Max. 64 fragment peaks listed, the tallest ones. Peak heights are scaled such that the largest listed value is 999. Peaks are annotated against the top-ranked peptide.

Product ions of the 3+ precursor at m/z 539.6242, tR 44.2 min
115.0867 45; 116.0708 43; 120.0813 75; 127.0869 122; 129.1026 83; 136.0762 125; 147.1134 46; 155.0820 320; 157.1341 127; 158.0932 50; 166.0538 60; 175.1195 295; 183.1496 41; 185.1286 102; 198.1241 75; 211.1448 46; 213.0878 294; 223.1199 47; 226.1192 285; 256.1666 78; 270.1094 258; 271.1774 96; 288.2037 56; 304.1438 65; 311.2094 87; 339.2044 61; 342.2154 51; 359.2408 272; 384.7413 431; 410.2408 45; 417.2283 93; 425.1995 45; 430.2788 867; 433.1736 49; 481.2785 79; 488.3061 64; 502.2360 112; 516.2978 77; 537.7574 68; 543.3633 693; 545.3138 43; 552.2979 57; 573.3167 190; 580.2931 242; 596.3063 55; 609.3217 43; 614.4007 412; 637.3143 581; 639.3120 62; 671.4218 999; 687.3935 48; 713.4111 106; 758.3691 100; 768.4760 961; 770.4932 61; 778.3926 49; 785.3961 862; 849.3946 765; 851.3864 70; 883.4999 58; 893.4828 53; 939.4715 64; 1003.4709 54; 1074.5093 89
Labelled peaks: y1 +R = 175.1195, y2 +L = 288.2037, y3 +A = 359.2408, y4 +A = 430.2788, y5 +L = 543.3633, y6 +A = 614.4007, y7 +G = 671.4218, y8 +P = 768.4760, y8²⁺ = 384.7413, y9 +D = 883.4999, b2 +M(+15.99)R = 304.1438, b3 +L = 417.2283, b4 +Y = 580.2931, b5 +G = 637.3143, b7 +PD = 849.3946, b7²⁺ = 425.1995, b9 +PG = 1003.4709, b9²⁺ = 502.2360, b10 +A = 1074.5093, b10²⁺ = 537.7574, y1-NH3 = 158.0932, y2-NH3 = 271.1774, y3-NH3 = 342.2154, b4-CH4SO = 516.2978, b5-CH4SO = 573.3167, b7-CH4SO = 785.3961, b9-CH4SO = 939.4715, a4 = 552.2979, a5 = 609.3217, internal GP-CO = 127.0869, internal GP = 155.0820, internal AL-CO = 157.1341, internal AL = 185.1286, internal PD = 213.0878, internal PGA = 226.1192, internal ALA = 256.1666, internal GPD = 270.1094, internal PGAL = 339.2044, internal PGALA = 410.2408, internal YGPD = 433.1736, internal PGALAA = 481.2785, imm(Y) = 136.0762
Proposed peptide: M(+15.99)RLYGPDPGALAALR - 99%
Calculated mass: 1615.8504 Da
Mass error: +0.2 ppm
Bond coverage: 13 of 14
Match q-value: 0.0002

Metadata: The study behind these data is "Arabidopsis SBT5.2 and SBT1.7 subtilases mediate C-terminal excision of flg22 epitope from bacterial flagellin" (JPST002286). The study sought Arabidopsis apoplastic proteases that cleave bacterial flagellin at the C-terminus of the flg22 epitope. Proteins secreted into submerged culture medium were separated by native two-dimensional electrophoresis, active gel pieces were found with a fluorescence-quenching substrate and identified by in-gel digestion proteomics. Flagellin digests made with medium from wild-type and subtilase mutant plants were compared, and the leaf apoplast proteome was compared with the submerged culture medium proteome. Sample conditions: organism: Arabidopsis thaliana; strain: Columbia; material: submerged culture medium; genotype: wild type; medium: B5 liquid medium with 1% sucrose; extract: Lys-C/trypsin digest. The protease here was trypsin. Recorded with HCD fragmentation (instrument: Q Exactive).